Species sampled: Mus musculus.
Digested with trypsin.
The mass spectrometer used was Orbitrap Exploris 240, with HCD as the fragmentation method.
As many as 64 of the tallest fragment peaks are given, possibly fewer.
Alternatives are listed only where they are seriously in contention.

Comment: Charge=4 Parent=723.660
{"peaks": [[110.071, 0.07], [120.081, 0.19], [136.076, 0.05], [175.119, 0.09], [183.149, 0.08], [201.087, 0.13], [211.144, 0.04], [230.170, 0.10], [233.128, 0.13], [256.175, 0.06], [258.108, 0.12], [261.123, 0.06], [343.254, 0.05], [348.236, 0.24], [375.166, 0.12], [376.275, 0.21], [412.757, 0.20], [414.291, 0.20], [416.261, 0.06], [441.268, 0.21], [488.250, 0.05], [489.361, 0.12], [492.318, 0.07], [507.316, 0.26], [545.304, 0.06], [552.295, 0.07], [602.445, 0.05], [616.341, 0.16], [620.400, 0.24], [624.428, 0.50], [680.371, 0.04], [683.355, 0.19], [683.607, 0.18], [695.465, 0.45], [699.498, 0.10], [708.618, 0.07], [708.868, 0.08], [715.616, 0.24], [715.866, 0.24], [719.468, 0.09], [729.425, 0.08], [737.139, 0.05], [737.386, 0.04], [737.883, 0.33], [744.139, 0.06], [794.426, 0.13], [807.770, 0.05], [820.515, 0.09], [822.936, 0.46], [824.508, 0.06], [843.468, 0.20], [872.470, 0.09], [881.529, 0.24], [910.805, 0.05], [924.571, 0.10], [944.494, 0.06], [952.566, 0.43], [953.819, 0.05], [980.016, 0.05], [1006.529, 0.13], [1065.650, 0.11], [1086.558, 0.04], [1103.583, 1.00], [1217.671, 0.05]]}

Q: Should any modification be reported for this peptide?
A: Yep: a TMT 6/10/11-plex tag on the N-terminus, a TMT 6/10/11-plex tag on K1, carbamidomethylation on C7 and a TMT 6/10/11-plex tag on K21.

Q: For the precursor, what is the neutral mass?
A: 2890.611 Da; that is (m/z − 1.00728) times 4.

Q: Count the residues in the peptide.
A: 21 residues in total.

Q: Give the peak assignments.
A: 376.275: y1; 507.316: y2; 620.400: y3; 719.468: y4; 820.515: y5; 492.318: b5^2+; 680.371: b8^2+; 737.883: b9^2+; 794.426: b10^2+; 822.936: b11^2+; 872.470: b12^2+; 944.494: b14^2+; 980.016: b15^2+; 230.170: cleaved tag

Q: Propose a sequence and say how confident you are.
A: (+229.16)-K(+229.16)GEPISC(+57.02)EDLGVSGALTVLMK(+229.16) - secure
Apparently also in the isolation window: (+229.16)-IAPLAEGALPYNLAELQR (3+, m/z 723.41): 175.119: y1; 414.291: b2; 416.261: y3; 545.304: y4; 616.341: y5; 624.428: b4; 695.465: b5; 729.425: y6; 824.508: b6; 843.468: y7; 881.529: b7; 952.566: b8; 1006.529: y8; 1065.650: b9; 1103.583: y9